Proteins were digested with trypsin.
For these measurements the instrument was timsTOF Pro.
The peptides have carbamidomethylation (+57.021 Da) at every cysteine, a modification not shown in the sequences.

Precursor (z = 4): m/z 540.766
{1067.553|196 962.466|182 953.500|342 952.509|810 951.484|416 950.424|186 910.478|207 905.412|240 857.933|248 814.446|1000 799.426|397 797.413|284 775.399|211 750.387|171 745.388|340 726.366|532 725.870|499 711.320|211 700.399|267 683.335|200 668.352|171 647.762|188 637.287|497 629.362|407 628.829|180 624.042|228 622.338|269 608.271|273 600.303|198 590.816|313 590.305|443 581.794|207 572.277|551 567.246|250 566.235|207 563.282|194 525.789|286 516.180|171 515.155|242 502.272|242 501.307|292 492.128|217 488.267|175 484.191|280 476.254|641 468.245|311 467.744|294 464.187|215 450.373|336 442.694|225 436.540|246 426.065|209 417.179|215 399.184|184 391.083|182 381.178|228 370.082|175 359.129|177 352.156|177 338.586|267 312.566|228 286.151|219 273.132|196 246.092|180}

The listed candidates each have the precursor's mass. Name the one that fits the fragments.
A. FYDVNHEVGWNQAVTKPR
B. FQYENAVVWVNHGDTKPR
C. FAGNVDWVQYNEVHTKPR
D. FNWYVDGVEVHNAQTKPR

FNWYVDGVEVHNAQTKPR (D). The b and y ions that match come to 1 for A, 1 for B, 1 for C and 10 for D.

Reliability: 99%
Fragment annotation:
- y4, 501.307
- y5, 629.362
- y6, 700.399
- y7, 814.446
- y8, 951.484
- y8^2, 476.254
- y9^2, 525.789
- y10^2, 590.305
- y12^2, 668.352
- y13^2, 725.870
- y14^2, 775.399
- y7-NH3, 797.413
- y8-NH3^2, 467.744
- y10-NH3^2, 581.794
- int. NWY, 464.187
- y8-NH3^2 iso1, 468.245
- y13^2 iso1, 726.366